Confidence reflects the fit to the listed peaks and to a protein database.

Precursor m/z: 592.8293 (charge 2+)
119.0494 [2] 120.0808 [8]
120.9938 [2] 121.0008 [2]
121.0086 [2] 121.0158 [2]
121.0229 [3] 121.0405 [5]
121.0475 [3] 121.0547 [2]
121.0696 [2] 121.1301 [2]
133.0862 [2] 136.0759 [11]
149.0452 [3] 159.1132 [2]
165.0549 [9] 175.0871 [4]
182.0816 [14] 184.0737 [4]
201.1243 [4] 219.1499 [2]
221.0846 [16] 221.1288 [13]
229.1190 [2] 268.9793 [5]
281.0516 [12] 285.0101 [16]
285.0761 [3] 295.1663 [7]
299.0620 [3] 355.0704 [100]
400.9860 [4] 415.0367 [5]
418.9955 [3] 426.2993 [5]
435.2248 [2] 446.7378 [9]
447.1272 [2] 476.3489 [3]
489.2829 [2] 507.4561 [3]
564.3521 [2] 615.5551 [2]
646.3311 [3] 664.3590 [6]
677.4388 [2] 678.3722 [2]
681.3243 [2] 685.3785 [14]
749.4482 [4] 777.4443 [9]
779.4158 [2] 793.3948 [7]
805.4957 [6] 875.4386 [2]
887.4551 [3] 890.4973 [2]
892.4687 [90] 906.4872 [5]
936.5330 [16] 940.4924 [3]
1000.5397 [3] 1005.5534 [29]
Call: TFMQLRLIY (confidence 99%)
Calculated monoisotopic mass: 1183.6424 Da
Species: Homo sapiens
Observed mass: 1183.644 Da
Residues the ladder does not order: T1-F2, R6-L7
Assignments: 936.5330 = y7 | 182.0816 = y1 | 221.1288 = a2 | 136.0759 = imm Y | 120.0808 = imm F | 295.1663 = y2 | 805.4957 = y6 | 890.4973 = b7 | 564.3521 = y4 | 677.4388 = y5

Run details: The material is from Homo sapiens. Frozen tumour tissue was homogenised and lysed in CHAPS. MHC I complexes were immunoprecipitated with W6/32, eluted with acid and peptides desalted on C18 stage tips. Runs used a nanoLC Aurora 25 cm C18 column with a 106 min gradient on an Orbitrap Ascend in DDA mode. Peptides analyzed as is, no protease digest. The instrument used was Orbitrap Ascend.